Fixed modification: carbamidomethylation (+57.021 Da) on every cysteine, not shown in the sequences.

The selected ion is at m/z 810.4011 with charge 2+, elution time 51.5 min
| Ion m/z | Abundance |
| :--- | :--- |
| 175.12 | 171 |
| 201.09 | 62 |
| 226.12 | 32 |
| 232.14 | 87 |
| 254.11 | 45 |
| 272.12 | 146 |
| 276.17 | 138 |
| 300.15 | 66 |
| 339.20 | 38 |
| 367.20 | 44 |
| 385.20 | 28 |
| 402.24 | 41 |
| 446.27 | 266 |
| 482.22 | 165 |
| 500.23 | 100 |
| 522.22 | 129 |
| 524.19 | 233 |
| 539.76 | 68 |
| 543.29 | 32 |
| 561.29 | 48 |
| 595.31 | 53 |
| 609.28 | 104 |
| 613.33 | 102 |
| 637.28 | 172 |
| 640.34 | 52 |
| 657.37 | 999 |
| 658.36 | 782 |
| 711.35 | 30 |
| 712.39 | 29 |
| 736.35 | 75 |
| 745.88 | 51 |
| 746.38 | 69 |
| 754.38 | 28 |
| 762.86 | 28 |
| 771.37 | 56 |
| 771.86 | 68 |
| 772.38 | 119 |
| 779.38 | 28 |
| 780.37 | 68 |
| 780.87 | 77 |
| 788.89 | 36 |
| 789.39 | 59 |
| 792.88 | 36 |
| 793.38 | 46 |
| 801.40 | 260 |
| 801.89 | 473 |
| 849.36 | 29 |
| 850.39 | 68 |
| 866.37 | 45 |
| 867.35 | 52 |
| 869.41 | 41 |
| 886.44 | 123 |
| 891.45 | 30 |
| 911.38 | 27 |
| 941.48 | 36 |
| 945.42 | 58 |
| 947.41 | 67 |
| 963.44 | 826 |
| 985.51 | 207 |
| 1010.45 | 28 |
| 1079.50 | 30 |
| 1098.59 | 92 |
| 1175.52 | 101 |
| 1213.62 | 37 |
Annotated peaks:
- 175.12: y1
- 276.17: y2
- 446.27: y4
- 657.37: y6
- 886.44: y8
- 985.51: y9
- 1098.59: y10
- 745.88: y14(2+)
- 201.09: b2
- 272.12: b3
- 385.20: b4
- 522.22: b5
- 963.44: b9
- 543.29: y5-NH3
- 640.34: y6-NH3
- 754.38: y7-H2O
- 869.41: y8-NH3
- 254.11: b3-H2O
- 367.20: b4-H2O
- 945.42: b9-H2O
- 801.40: precursor-H2O(2+)
- 801.89: precursor-NH3(2+)
- 746.38: y14(2+) 13C
Best match: EAALDIVNDPNGITR with a sodium ion in place of a proton (+21.982 Da); the site is not settled, probable, 90%
Observed mass: 1618.788 Da

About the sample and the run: The sample comes from Synechocystis sp. PCC 6803 substr. GT-S. Conditions of this sample: treatment: BS3 chemical cross-linking. Proteins were digested with trypsin. Mass spectrometer: Q Exactive HF.